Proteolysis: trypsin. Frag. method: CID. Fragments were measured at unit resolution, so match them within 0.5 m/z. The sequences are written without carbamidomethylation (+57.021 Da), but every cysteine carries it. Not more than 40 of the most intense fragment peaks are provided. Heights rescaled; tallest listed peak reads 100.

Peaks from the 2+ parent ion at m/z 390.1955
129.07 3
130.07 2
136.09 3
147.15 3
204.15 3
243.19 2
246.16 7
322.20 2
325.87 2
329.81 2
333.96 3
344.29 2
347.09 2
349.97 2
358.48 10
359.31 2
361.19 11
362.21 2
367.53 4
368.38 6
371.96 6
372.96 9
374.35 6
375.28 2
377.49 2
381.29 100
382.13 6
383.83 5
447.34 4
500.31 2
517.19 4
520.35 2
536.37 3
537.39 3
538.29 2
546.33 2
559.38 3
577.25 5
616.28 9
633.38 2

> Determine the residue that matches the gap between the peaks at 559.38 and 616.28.
Gap: 56.90 | Match: glycine (G) | Residue mass: 57.02

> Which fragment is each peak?
381.29: precursor-18^2 | 616.28: y6 | 129.07: y1-18 | 559.38: y5 | 147.15: y1 | 204.15: y2 | 633.38: b6

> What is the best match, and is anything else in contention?
YGAFHGK
ID confidence: probable
Other contenders: -

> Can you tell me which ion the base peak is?
Ion: precursor-18^2. m/z: 381.29. Corresponds to the whole peptide after loss of water.